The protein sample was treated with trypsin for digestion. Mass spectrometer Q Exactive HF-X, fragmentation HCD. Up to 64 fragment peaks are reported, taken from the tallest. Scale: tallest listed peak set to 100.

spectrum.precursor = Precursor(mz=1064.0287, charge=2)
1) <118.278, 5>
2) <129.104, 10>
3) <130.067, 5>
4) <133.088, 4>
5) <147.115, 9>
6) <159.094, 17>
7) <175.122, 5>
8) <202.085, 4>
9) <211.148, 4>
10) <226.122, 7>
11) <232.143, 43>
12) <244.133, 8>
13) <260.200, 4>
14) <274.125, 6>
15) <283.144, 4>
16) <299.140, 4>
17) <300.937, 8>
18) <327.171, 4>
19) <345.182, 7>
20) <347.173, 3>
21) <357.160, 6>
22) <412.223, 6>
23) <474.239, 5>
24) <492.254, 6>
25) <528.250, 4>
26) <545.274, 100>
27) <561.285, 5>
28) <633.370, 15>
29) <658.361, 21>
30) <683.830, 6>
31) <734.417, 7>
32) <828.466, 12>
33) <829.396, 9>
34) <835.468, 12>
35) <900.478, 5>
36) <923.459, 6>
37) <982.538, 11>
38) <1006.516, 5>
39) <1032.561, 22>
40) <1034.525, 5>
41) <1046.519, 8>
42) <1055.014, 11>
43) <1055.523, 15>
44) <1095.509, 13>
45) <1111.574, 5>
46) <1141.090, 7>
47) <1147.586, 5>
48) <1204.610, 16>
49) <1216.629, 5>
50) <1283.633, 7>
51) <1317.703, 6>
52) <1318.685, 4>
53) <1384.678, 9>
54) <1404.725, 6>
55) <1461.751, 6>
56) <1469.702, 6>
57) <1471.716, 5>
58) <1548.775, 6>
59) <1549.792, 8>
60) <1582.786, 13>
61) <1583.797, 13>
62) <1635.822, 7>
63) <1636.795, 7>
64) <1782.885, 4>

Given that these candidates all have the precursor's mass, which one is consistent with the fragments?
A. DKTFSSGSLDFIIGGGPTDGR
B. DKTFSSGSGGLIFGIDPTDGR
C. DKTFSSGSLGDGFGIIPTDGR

It's C: DKTFSSGSLGDGFGIIPTDGR. Matches among the b and y ions: 17 for A, 15 for B and 23 for C.

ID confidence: high, 90%
Fragment annotation: 545.274 -> y_5, 232.143 -> y_2, 1032.561 -> y_10, 658.361 -> y_6, 1204.610 -> y_12, 1055.523 -> prec-NH3 2+, 1583.797 -> b_16 isotope, 1095.509 -> b_11, 1582.786 -> b_16, 828.466 -> y_8, 1055.014 -> prec-H2O 2+, 244.133 -> b_2, 1635.822 -> y_17, 226.122 -> b_2-H2O, 345.182 -> b_3, 1548.775 -> y_16, 1317.703 -> y_13, 1404.725 -> y_14, 1461.751 -> y_15, 923.459 -> b_9, 492.254 -> b_4, 1469.702 -> b_15, 175.122 -> y_1, 1147.586 -> y_11, 1006.516 -> y_20 2+, 474.239 -> b_4-H2O, 327.171 -> b_3-H2O, 1782.885 -> y_18, 528.250 -> y_5-NH3, 211.148 -> int(IP), 347.173 -> y_3